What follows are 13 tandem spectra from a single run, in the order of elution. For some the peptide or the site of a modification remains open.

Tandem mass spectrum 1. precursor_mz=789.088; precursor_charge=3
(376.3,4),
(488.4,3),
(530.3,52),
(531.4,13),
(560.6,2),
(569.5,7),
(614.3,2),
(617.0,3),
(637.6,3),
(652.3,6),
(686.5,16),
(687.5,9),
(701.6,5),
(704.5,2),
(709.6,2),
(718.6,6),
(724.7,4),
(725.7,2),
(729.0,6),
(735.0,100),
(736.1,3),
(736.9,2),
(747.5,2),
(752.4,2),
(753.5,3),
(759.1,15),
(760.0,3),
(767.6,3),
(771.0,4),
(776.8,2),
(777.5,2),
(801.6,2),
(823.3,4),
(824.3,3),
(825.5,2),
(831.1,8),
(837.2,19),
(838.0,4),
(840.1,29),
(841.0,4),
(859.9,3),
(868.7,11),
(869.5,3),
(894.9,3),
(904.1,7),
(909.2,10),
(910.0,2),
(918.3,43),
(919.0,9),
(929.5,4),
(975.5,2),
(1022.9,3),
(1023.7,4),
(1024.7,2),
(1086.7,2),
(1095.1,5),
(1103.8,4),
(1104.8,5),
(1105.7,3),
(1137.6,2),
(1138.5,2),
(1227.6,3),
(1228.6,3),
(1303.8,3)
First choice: [+229.1629]-ALDVFGTGASREFHNFIPR isolated at M+2, 35%
Measured neutral mass: 2364.242 Da (M+2 peak)
Fragment assignments:
m/z 868.7: y15 2+
m/z 918.3: y16 2+
m/z 975.5: y17 2+
m/z 1095.1: b18 2+
m/z 909.2: y16-H2O 2+
m/z 530.3: y14 3+ or y8 2+

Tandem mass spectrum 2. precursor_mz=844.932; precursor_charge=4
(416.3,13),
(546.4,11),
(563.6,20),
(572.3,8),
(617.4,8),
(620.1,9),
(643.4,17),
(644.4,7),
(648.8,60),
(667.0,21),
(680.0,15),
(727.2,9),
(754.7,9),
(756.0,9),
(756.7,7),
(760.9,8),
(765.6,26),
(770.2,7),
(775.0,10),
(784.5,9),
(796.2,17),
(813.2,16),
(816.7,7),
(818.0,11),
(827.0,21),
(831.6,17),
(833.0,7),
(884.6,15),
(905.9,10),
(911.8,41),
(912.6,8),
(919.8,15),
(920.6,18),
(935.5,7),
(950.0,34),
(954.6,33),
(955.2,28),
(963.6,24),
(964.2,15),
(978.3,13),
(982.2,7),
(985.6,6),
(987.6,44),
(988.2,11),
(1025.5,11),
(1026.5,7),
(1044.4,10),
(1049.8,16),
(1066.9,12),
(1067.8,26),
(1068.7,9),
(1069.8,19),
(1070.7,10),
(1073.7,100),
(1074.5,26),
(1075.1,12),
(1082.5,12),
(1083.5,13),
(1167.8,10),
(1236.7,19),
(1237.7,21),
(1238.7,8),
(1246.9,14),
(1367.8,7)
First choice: [+229.1629]-GEVGAP[+15.9949]GAPGGK[+229.1629]GDSGAP[+15.9949]GERGPP[+15.9949]GTAGIP[+15.9949]GAR, 35%; or [+229.1629]-GEVGAP[+15.9949]GAPGGK[+229.1629]GDSGAP[+15.9949]GERGP[+15.9949]PGTAGIP[+15.9949]GAR, 10%; or [+229.1629]-GEVGAP[+15.9949]GAP[+15.9949]GGK[+229.1629]GDSGAPGERGPP[+15.9949]GTAGIP[+15.9949]GAR, 10%; or [+229.1629]-GEVGAP[+15.9949]GAPGGK[+229.1629]GDSGAP[+15.9949]GERGP[+15.9949]P[+15.9949]GTAGIPGAR, 5%
Measured neutral mass: 3375.699 Da
Fragment assignments, assuming the first:
m/z 1025.5: y11
m/z 1082.5: y12
m/z 620.1: y13 2+
m/z 572.3: b4
m/z 643.4: b5
m/z 884.6: b8
m/z 727.2: b12 2+
m/z 920.6: b17 2+
m/z 1167.8: b22-H2O 2+
m/z 416.3: y4 or b2
m/z 813.2: b14 2+ or b7
m/z 988.2: y31 3+ or b29 3+
m/z 644.4: b5 13C
m/z 1026.5: y11 13C

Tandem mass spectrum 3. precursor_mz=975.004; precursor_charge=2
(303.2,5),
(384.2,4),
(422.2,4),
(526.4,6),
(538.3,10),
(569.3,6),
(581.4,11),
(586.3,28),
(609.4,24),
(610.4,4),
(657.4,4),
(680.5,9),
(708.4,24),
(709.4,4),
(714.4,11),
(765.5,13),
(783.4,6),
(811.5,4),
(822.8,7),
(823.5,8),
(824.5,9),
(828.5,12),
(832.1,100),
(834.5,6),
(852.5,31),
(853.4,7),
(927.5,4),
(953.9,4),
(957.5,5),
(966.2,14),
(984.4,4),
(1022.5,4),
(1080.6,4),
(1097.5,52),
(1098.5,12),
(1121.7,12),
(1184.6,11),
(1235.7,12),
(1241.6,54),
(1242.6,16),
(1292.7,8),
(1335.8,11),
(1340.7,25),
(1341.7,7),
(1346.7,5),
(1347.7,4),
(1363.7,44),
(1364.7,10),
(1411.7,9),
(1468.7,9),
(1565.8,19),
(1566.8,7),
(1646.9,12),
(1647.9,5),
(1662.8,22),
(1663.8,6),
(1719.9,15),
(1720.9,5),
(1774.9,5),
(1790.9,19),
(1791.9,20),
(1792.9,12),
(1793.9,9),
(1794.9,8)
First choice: [+229.1629]-GPPGAVGSP[+15.9949]GVNGAPGEAGR, 90%
Chemical formula: C79[13C]4H134N25[15N]O28; Bond coverage: 16 of 19; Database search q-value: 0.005; Protein: Collagen alpha-2(I) chain (Col1a2, Q01149); Location: 913-932; Measured neutral mass: 1947.993 Da
Fragment assignments:
m/z 303.2: y3
m/z 586.3: y6
m/z 657.4: y7
m/z 714.4: y8
m/z 828.5: y9
m/z 927.5: y10
m/z 984.4: y11
m/z 1097.5: y12
m/z 1184.6: y13
m/z 1241.6: y14
m/z 1340.7: y15
m/z 1411.7: y16
m/z 1468.7: y17
m/z 1565.8: y18
m/z 783.4: y18 2+
m/z 1662.8: y19
m/z 832.1: y19 2+
m/z 384.2: b2
m/z 538.3: b4
m/z 609.4: b5
m/z 708.4: b6
m/z 765.5: b7
m/z 852.5: b8
m/z 1022.5: b10
m/z 1121.7: b11
m/z 1235.7: b12
m/z 1292.7: b13
m/z 1363.7: b14
m/z 1646.9: b17
m/z 1774.9: b19
m/z 569.3: y6-NH3
m/z 811.5: y9-NH3
m/z 1080.6: y12-NH3
m/z 834.5: b8-H2O
m/z 1346.7: b14-NH3
m/z 581.4: a5
m/z 680.5: a6
m/z 824.5: a8
m/z 1335.8: a14
m/z 966.2: precursor-H2O 2+
m/z 610.4: b5 13C
m/z 709.4: b6 13C
m/z 853.4: b8 13C
m/z 1098.5: y12 13C
m/z 1242.6: y14 13C
m/z 1341.7: y15 13C
m/z 1347.7: b14-NH3 13C
m/z 1364.7: b14 13C
m/z 1566.8: y18 13C
m/z 1647.9: b17 13C
m/z 1663.8: y19 13C

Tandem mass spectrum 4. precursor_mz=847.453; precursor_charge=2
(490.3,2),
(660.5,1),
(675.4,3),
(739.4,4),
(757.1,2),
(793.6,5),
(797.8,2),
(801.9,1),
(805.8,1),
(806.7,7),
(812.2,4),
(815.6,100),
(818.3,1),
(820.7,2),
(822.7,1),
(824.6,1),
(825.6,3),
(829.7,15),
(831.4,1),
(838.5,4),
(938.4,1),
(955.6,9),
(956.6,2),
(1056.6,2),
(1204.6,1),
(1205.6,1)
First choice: [+229.1629]-TM[+15.9949]C[+57.0215]TPPTGINK[+229.1629], 85%
Chemical formula: C66[13C]8H126N16[15N]2O22S2; Bond coverage: 3 of 10; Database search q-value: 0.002; Measured neutral mass: 1692.891 Da
Fragment assignments:
m/z 490.3: y2
m/z 660.5: y4
m/z 955.6: y7
m/z 739.4: b4
m/z 838.5: precursor-H2O 2+
m/z 956.6: y7 13C

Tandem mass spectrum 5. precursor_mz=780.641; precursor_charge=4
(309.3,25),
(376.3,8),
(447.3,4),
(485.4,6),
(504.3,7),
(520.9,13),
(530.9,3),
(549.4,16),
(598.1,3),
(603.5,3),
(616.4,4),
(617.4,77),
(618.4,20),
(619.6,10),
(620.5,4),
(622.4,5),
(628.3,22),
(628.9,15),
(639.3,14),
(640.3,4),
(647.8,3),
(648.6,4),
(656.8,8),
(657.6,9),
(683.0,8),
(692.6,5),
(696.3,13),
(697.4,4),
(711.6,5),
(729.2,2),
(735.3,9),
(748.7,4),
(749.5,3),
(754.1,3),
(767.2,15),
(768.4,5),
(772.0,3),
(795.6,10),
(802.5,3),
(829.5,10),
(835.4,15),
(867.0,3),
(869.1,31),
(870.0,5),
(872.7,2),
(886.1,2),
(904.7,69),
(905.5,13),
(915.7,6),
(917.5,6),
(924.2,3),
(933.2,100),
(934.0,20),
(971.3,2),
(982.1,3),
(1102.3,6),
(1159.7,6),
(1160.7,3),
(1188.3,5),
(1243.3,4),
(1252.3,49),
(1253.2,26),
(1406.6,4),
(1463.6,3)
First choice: [+229.1629]-GAPGDRGEAGPP[+15.9949]GPAGFAGPP[+15.9949]GADGQP[+15.9949]GAK[+229.1629], 65%
Measured neutral mass: 3118.535 Da
Fragment assignments:
m/z 376.3: y1
m/z 447.3: y2
m/z 504.3: y3
m/z 617.4: y4
m/z 309.3: y4 2+
m/z 802.5: y6
m/z 917.5: y7
m/z 628.3: y11 2+
m/z 656.8: y12 2+
m/z 692.6: y13 2+
m/z 485.4: b8 2+
m/z 520.9: b9 2+
m/z 549.4: b10 2+
m/z 683.0: b13 2+
m/z 767.2: b15 2+
m/z 795.6: b16 2+
m/z 869.1: b17 2+
m/z 904.7: b18 2+
m/z 933.2: b19 2+
m/z 1102.3: b23 2+
m/z 1159.7: b24 2+
m/z 1188.3: b25 2+
m/z 1252.3: b26 2+
m/z 618.4: y4 13C

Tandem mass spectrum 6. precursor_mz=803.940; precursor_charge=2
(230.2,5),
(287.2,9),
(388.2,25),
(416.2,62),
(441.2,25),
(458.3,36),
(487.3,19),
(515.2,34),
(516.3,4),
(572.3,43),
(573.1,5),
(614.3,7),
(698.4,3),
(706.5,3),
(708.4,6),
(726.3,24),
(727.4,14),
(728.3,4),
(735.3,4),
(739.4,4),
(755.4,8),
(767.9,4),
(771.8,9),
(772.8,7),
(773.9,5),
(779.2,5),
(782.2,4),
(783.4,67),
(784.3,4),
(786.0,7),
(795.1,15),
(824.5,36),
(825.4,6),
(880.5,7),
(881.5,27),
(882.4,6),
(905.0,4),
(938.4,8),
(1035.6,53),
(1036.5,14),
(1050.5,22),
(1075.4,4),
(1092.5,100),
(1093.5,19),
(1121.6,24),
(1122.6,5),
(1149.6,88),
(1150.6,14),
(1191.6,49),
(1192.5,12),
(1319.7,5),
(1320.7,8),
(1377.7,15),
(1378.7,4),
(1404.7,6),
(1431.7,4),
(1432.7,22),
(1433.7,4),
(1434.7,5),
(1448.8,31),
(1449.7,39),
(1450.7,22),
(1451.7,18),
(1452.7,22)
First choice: [+229.1629]-GEVGPGGPP[+15.9949]GVP[+15.9949]GIR, 75%
Measured neutral mass: 1605.865 Da
Fragment assignments:
m/z 458.3: y4
m/z 614.3: y6
m/z 727.4: y7
m/z 824.5: y8
m/z 881.5: y9
m/z 938.4: y10
m/z 1035.6: y11
m/z 1092.5: y12
m/z 1191.6: y13
m/z 1320.7: y14
m/z 287.2: b1
m/z 416.2: b2
m/z 515.2: b3
m/z 572.3: b4
m/z 726.3: b6
m/z 783.4: b7
m/z 880.5: b8
m/z 1050.5: b10
m/z 1149.6: b11
m/z 1319.7: b13
m/z 1432.7: b14
m/z 1075.4: y12-NH3
m/z 708.4: b6-H2O
m/z 388.2: a2
m/z 487.3: a3
m/z 698.4: a6
m/z 755.4: a7
m/z 1121.6: a11
m/z 1404.7: a14
m/z 441.2: y4-NH3 or y9 2+
m/z 795.1: precursor-H2O 2+
m/z 516.3: b3 13C
m/z 573.1: b4 13C
m/z 728.3: y7 13C
m/z 784.3: b7 13C
m/z 825.4: y8 13C
m/z 882.4: y9 13C
m/z 1036.5: y11 13C
m/z 1093.5: y12 13C
m/z 1150.6: b11 13C
m/z 1192.5: y13 13C
m/z 1433.7: b14 13C

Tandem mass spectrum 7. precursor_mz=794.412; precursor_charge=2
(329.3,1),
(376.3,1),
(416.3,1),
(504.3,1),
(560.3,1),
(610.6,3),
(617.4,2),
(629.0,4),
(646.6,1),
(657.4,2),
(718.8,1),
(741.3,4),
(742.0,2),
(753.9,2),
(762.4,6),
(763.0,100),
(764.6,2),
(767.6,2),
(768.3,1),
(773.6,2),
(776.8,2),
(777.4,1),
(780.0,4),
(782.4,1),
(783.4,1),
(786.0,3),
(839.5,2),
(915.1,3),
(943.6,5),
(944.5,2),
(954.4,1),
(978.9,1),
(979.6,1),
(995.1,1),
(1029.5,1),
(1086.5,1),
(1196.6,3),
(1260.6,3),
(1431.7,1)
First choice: [+229.1629]-VSSGPGPMGLM[+15.9949]GPR, 50%; or [+229.1629]-VSSGPGPMGLMGP[+15.9949]R, 15%; or [+229.1629]-VSSGPGPM[+15.9949]GLMGPR, 10%
Measured neutral mass: 1586.809 Da
Fragment assignments, assuming the first: no assignments

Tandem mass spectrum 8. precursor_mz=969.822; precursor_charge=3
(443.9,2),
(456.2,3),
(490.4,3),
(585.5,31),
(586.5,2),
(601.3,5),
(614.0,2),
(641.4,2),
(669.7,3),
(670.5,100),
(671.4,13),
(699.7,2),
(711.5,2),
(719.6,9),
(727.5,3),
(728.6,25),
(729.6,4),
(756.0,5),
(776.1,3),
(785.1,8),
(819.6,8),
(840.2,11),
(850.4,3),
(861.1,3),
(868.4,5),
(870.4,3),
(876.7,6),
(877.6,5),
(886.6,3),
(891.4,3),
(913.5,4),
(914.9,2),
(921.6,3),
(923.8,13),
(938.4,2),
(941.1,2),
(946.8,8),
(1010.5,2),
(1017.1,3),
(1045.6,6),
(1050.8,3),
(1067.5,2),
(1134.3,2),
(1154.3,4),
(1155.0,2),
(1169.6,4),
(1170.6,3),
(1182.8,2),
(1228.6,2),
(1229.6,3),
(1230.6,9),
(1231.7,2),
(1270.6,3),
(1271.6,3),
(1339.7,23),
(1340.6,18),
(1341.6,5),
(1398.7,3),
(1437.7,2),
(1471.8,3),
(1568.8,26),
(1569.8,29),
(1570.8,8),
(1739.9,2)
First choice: [+229.1629]-GEQGPP[+15.9949]GPTGFQGLP[+15.9949]GP[+15.9949]P[+15.9949]GPP[+15.9949]GEGGK[+229.1629], 30%
Measured neutral mass: 2906.444 Da
Fragment assignments:
m/z 490.4: y3
m/z 886.6: y7
m/z 443.9: y7 2+
m/z 1169.6: y10
m/z 585.5: y10 2+
m/z 1339.7: y12
m/z 670.5: y12 2+
m/z 819.6: y15 2+
m/z 921.6: y17 2+
m/z 1154.3: y22 2+
m/z 1182.8: y23 2+
m/z 1270.6: b11
m/z 1398.7: b12
m/z 728.6: b13 2+
m/z 1568.8: b14
m/z 785.1: b14 2+
m/z 850.4: b7-H2O
m/z 1437.7: b13-H2O
m/z 719.6: b13-H2O 2+
m/z 861.1: b16-H2O 2+
m/z 1170.6: y10 13C
m/z 1340.6: y12 13C
m/z 1569.8: b14 13C

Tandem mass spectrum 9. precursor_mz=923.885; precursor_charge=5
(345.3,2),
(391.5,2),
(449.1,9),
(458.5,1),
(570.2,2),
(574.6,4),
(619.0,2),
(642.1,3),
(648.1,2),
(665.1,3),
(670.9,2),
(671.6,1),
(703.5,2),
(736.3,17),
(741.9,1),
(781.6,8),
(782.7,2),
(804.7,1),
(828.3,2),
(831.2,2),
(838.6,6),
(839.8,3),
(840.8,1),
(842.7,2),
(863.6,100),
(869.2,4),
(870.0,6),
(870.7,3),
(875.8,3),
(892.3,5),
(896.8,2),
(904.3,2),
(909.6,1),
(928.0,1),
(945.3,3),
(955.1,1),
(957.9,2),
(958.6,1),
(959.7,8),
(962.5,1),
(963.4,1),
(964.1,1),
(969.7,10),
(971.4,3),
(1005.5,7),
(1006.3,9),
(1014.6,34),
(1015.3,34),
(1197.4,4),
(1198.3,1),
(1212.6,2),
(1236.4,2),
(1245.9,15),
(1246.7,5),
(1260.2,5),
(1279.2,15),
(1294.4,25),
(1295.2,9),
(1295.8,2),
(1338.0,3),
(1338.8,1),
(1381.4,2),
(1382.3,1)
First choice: [+229.1629]-DPPK[+229.1629]PPGPPEPSAQSSPPPASAK[+229.1629]PEESTGEAAGPPEPSVR isolated at M+1, 90%
Chemical formula: C194[13C]12H324N49[15N]3O67; Bond coverage: 10 of 39; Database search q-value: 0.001; Protein: Cyclic nucleotide-gated channel beta-1 (Cngb1, E1AZ71); Location: 1259-1298; Measured neutral mass: 4614.389 Da (M+1 peak)
Fragment assignments:
m/z 391.5: y7 2+
m/z 838.6: y8
m/z 1197.4: y22 2+
m/z 1245.9: y23 2+
m/z 1294.4: y24 2+
m/z 1381.4: y26 2+
m/z 345.3: b1
m/z 449.1: b4 2+
m/z 863.6: b13 2+
m/z 1014.6: b16 2+
m/z 969.7: b23 3+
m/z 1279.2: b33 3+
m/z 736.3: b10 2+ or y20-H2O 3+
m/z 839.8: y8 13C

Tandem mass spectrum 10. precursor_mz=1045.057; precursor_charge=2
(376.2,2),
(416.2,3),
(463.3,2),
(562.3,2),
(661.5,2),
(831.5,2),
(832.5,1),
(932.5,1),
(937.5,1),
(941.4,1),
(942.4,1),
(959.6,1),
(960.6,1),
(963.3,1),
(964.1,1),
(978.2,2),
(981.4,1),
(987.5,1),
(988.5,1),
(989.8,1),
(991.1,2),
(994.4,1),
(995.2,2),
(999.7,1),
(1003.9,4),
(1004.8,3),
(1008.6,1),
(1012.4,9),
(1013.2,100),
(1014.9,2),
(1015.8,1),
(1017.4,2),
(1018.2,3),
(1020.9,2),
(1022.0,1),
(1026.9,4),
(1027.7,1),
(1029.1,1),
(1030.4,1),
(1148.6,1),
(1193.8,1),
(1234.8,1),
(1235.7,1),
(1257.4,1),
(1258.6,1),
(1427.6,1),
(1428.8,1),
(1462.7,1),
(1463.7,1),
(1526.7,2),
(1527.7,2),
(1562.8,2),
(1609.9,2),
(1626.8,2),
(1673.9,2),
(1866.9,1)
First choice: [+229.1629]-ADFSGM[+15.9949]SSTQGLVVSK[+229.1629] isolated at M+1, 70%; or [+229.1629]-ADFSGM[+15.9949]SSTQ[+0.9840]GLVVSK[+229.1629], 20%
Measured neutral mass: 2088.099 Da (M+1 peak)
Fragment assignments, assuming the first:
m/z 463.3: y2
m/z 959.6: y7
m/z 416.2: b2
m/z 1526.7: b13

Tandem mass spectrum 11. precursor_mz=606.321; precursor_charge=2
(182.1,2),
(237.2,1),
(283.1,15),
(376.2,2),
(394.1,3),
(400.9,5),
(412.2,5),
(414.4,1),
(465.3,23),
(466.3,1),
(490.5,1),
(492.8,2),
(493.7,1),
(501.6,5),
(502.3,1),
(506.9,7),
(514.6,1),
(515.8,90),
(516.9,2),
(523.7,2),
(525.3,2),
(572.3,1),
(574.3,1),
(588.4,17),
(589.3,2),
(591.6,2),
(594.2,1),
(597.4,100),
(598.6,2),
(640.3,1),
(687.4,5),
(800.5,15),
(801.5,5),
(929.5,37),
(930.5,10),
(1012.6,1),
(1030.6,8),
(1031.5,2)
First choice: [+229.1629]-LASADIETY, 99%
Chemical formula: C51[13C]4H87N10[15N]O19; Bond coverage: 5 of 8; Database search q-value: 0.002; Measured neutral mass: 1210.627 Da
Fragment assignments:
m/z 182.1: y1
m/z 283.1: y2
m/z 412.2: y3
m/z 572.3: b4
m/z 687.4: b5
m/z 800.5: b6
m/z 929.5: b7
m/z 1030.6: b8
m/z 394.1: y3-H2O
m/z 1012.6: b8-H2O
m/z 597.4: precursor-H2O 2+
m/z 801.5: b6 13C
m/z 930.5: b7 13C
m/z 1031.5: b8 13C

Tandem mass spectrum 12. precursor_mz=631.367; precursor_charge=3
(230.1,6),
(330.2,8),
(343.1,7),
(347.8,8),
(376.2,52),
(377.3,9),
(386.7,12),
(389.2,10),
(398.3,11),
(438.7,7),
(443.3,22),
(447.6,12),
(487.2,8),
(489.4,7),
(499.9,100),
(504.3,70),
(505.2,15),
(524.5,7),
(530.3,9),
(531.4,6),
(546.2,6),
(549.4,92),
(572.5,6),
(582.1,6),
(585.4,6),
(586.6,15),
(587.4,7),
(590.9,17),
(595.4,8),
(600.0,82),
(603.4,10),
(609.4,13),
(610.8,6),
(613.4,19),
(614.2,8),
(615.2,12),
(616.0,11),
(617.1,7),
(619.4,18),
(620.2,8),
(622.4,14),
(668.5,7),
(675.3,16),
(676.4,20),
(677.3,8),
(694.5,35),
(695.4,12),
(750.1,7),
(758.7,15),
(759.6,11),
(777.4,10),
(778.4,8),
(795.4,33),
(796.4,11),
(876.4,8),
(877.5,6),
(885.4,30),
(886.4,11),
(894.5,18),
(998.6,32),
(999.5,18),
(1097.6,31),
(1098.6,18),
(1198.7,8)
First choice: [+229.1629]-TSQEPLIVTW[+3.9949]QK[+229.1629], 90%
Chemical formula: C80[13C]8H144N18[15N]2O25; Bond coverage: 9 of 11; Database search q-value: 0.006; Protein: OX-2 membrane glycoprotein (Cd200, O54901); Location: 55-66; Measured neutral mass: 1891.079 Da
Fragment assignments:
m/z 376.2: y1
m/z 504.3: y2
m/z 694.5: y3
m/z 347.8: y3 2+
m/z 795.4: y4
m/z 398.3: y4 2+
m/z 894.5: y5
m/z 609.4: y8 2+
m/z 546.2: b3
m/z 675.3: b4
m/z 386.7: b5 2+
m/z 885.4: b6
m/z 443.3: b6 2+
m/z 998.6: b7
m/z 499.9: b7 2+
m/z 1097.6: b8
m/z 549.4: b8 2+
m/z 1198.7: b9
m/z 600.0: b9 2+
m/z 487.2: y2-NH3
m/z 676.4: y3-H2O
m/z 777.4: y4-H2O
m/z 876.4: y5-H2O
m/z 590.9: b9-H2O 2+
m/z 377.3: y1 13C
m/z 505.2: y2 13C
m/z 677.3: y3-H2O 13C
m/z 695.4: y3 13C
m/z 796.4: y4 13C
m/z 886.4: b6 13C
m/z 999.5: b7 13C
m/z 1098.6: b8 13C

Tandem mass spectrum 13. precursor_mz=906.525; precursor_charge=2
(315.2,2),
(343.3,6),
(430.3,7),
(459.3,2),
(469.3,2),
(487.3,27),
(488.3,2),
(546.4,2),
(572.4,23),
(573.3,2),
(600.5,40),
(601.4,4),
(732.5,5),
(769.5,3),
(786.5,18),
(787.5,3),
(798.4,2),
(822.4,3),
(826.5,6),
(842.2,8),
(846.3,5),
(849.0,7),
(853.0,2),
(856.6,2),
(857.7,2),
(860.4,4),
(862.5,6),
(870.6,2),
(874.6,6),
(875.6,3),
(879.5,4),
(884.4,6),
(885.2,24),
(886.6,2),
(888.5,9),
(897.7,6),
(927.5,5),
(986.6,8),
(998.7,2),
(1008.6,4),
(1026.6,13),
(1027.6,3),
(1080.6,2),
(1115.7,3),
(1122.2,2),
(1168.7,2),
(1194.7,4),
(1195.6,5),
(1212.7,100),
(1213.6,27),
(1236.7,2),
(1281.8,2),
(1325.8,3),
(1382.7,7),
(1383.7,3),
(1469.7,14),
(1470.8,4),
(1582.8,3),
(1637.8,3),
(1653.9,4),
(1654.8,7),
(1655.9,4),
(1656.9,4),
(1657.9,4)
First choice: [+229.1629]-LSGIPETVPLSTVNR, 99%
Chemical formula: C77[13C]4H139N20[15N]O25; Bond coverage: 10 of 14; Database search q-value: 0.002; Measured neutral mass: 1811.035 Da
Fragment assignments:
m/z 786.5: y7
m/z 986.6: y9
m/z 1115.7: y10
m/z 1212.7: y11
m/z 1325.8: y12
m/z 1382.7: y13
m/z 1469.7: y14
m/z 343.3: b1
m/z 430.3: b2
m/z 487.3: b3
m/z 600.5: b4
m/z 826.5: b6
m/z 927.5: b7
m/z 1026.6: b8
m/z 1236.7: b10
m/z 1637.8: b14
m/z 769.5: y7-NH3
m/z 1194.7: y11-H2O
m/z 1195.6: y11-NH3
m/z 469.3: b3-H2O
m/z 1008.6: b8-H2O
m/z 315.2: a1
m/z 459.3: a3
m/z 572.4: a4
m/z 998.7: a8
m/z 488.3: b3 13C
m/z 601.4: b4 13C
m/z 787.5: y7 13C
m/z 1027.6: b8 13C
m/z 1213.6: y11 13C
m/z 1383.7: y13 13C
m/z 1470.8: y14 13C

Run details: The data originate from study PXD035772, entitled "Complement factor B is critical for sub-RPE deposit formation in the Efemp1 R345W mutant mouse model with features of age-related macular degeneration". The sample under study is from Mus musculus. Protease for the digest: trypsin. Fragmentation: CID; instrument: Orbitrap Fusion Lumos. Fragment masses are of low resolution, good to about 0.5 m/z.